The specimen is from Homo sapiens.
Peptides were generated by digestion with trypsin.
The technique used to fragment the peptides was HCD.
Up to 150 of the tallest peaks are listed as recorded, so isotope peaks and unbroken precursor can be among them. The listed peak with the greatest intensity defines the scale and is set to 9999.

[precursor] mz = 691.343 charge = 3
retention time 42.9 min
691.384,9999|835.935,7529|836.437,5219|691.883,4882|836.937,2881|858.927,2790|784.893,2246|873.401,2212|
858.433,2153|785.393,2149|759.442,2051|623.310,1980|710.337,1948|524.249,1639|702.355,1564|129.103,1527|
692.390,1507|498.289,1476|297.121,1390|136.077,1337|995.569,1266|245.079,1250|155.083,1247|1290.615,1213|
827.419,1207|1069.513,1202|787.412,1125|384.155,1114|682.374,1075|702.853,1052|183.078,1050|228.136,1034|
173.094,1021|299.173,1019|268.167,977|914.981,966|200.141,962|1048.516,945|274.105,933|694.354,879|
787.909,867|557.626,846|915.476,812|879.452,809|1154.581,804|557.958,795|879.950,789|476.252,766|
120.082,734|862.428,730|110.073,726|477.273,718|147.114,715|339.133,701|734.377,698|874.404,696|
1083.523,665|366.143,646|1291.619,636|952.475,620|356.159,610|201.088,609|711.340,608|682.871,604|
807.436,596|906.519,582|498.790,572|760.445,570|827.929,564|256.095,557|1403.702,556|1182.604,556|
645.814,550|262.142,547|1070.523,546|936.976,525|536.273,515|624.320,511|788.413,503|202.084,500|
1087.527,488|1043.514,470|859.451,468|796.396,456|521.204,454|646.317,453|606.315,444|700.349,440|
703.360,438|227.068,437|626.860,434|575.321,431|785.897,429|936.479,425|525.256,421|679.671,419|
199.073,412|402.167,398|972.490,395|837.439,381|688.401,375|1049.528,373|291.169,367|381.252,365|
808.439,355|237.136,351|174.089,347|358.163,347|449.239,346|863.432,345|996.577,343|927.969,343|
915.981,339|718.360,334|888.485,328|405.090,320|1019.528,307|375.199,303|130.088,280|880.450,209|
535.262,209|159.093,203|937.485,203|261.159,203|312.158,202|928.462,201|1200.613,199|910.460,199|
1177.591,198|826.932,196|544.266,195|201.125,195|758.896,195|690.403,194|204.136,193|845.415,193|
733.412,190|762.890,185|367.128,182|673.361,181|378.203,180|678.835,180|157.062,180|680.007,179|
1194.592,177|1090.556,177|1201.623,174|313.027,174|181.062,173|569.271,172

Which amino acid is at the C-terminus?
Lysine, K.

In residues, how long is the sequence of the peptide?
The peptide is 18 residues long.

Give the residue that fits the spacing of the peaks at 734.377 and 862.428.
A difference of 128.051 is observed; it matches glutamine (Q), residue mass 128.059.

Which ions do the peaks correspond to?
147.114,y1
262.142,y2
477.273,y4
606.315,y5
734.377,y6
862.428,y7
1048.516,y8
1290.615,y10
645.814,y10^2
1403.702,y11
702.355,y11^2
758.896,y12^2
787.412,y13^2
835.935,y14^2
879.452,y15^2
936.479,y16^2
201.088,b2
402.167,b4
129.103,y1-H2O
130.088,y1-NH3
845.415,y7-NH3
826.932,y14-H2O^2
827.419,y14-NH3^2
927.969,y16-NH3^2
183.078,b2-H2O
297.121,b3-H2O
384.155,b4-H2O
173.094,a2
268.167,PGI internal
356.159,NSPG internal
381.252,PGII internal
159.093,imm W
646.317,y10^2 iso1
702.853,y11^2 iso1
703.360,y11^2 iso2
787.909,y13^2 iso1
788.413,y13^2 iso2
836.437,y14^2 iso1
836.937,y14^2 iso2
837.439,y14^2 iso3
863.432,y7 iso1
879.950,y15^2 iso1
880.450,y15^2 iso2
928.462,y16-NH3^2 iso1
936.976,y16^2 iso1
937.485,y16^2 iso2
1049.528,y8 iso1
1291.619,y10 iso1

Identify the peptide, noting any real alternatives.
* EANSPGIINQWQQESKDK	secure

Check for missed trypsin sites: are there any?
Number missed: 1, directly after K16.